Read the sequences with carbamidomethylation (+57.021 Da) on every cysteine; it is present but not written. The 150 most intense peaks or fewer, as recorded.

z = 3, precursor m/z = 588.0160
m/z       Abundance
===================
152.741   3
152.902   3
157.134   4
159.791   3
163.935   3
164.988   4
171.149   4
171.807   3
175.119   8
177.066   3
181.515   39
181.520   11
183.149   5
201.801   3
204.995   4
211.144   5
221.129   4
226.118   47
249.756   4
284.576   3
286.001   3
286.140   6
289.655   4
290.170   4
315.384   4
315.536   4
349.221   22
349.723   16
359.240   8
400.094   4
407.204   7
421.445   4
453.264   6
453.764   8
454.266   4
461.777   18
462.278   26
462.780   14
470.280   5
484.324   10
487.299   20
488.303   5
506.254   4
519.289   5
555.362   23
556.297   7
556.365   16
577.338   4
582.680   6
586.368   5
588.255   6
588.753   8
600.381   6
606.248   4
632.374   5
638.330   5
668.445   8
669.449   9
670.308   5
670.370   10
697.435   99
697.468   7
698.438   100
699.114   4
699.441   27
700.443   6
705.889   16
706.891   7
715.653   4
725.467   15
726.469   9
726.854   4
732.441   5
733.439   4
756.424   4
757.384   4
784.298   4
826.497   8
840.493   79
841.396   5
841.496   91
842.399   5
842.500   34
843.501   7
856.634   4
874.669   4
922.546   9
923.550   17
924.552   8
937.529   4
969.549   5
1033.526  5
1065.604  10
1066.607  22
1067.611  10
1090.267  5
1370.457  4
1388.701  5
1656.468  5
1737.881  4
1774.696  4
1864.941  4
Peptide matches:
1. RLTIALGDPQPLQALR: very high, 99%
Calculated mass: 1761.0261 Da
Error: +0.0 ppm
Protein's organism: Chlamydomonas reinhardtii
Precursor neutral mass: 1761.026 Da
Residues the ladder does not order: R1-I4, P9-Q10, A14-L15
Assignments: y6 697.435; b8 840.493; b5 555.362; y6^2 349.221; y4 487.299; y8^2 461.777; y6^2 13C 349.723; b5 13C 556.365; b7 725.467; b4 484.324; b10 1065.604; b7 13C 726.469; y8 922.546; b6 668.445; y1 175.119; y3 359.240; a7 697.468; y5 600.381; internal LGD 286.140; y8-NH3^2 453.264; y4 13C 488.303; y9^2 519.289

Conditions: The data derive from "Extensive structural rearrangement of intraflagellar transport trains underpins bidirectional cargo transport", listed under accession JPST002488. The sample was prepared from Chlamydomonas reinhardtii. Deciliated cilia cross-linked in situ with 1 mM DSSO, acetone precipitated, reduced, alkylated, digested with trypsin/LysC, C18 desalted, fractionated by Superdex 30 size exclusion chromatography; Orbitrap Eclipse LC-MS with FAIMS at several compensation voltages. Conditions of this sample: strain: CC-4422 (dhc1b-3, mt+); genotype: dhc1b-3 temperature-sensitive dynein-2 heavy chain mutant; material: cilia; treatment: 34 °C for 10 hours, in situ DSSO cross-linking; medium: Tris-acetate-phosphate (TAP); extract: DSSO cross-linked peptides, size exclusion chromatography fraction; fraction: SEC C4. Proteolysis: trypsin. What were the spectra measured on? Orbitrap Eclipse.